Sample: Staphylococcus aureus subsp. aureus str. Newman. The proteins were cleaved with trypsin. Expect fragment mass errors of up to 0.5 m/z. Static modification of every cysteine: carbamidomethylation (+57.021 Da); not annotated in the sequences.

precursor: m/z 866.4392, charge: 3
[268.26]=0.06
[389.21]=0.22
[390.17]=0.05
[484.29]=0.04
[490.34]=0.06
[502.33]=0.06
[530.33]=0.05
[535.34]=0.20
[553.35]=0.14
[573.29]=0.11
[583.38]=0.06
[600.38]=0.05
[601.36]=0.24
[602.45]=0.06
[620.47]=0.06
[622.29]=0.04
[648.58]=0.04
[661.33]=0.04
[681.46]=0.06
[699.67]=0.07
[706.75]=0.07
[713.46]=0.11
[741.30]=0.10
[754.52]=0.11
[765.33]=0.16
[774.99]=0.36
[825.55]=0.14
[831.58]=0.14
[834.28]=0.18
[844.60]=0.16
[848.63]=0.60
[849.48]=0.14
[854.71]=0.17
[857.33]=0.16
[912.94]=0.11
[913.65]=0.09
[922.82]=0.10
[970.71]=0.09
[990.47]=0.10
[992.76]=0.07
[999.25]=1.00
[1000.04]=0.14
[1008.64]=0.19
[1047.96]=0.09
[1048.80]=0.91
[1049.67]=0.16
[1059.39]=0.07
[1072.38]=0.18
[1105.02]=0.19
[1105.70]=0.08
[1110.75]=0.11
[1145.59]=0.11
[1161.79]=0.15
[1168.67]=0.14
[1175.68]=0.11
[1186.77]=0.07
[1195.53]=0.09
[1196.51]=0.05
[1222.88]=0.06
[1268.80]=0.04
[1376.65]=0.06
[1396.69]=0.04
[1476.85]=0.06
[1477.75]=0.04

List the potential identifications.
- CDLIVGDK(+8.01)VITTEHEYDFGIVR(+10.01), probability 99%

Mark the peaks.
- y17++ or b17++, 999.25
- y18++, 1048.80
- y20+++, 774.99
- y5 or b5, 601.36
- b3, 389.21
- y8 or b9, 1008.64
- y19++, 1105.02
- b18++, 1072.38
- y20++, 1161.79
- y9++ or a5, 573.29
- y15++, 912.94
- y9, 1145.59
- y16++, 970.71
- b4, 502.33
- y12, 1476.85
- b11, 1222.88
- b3 isotope, 390.17
- b4-H2O, 484.29
- y12 isotope, 1477.75

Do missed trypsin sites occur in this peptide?
No missed cleavages.

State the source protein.
8-oxo-dGTP diphosphatase (NWMN_2387, A0A0H3KAH9), residues 60 to 81.

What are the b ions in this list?
b3, b4, b11 and b18.

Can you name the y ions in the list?
y9, y12, y15, y16, y18, y19 and y20.